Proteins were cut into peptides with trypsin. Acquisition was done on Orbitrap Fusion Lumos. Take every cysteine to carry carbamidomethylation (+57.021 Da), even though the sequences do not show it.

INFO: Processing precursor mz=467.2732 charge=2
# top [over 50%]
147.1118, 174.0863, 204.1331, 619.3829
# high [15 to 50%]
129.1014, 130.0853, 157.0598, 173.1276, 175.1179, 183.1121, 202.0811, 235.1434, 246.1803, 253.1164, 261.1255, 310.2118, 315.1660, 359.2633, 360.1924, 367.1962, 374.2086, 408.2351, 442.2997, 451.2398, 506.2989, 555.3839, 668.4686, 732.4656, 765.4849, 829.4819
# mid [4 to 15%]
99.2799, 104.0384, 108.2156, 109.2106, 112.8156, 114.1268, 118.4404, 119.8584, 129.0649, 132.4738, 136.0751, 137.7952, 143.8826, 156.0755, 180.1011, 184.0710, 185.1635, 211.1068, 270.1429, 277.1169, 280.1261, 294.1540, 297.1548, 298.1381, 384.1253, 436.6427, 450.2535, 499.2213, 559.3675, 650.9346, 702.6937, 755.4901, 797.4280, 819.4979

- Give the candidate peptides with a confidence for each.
  1. NSLLM(+15.99)LVK (prob. 99%)

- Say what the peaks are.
  y1-H2O (129.1014), y1-NH3 (130.0853), y1 (147.1118), a2 (174.0863), b2-H2O (184.0710), b2 (202.0811), y2 (246.1803), b3-H2O (297.1548), b3-NH3 (298.1381), b3 (315.1660), y3 (359.2633), int M(+15.99)LV (360.1924), int LLM(+15.99) (374.2086), y4-CH4SO (442.2997), y4 (506.2989), y5-CH4SO (555.3839), y5 (619.3829), y6-CH4SO (668.4686), y6 (732.4656), y7 (819.4979)

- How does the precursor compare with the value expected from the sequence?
  The calculated m/z equals 467.2755; accordingly, the error equals -5.0 ppm.

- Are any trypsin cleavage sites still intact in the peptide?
  There are none.

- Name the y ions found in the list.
  y1, y2, y3, y4, y5, y6 and y7.

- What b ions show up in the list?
  b2 and b3.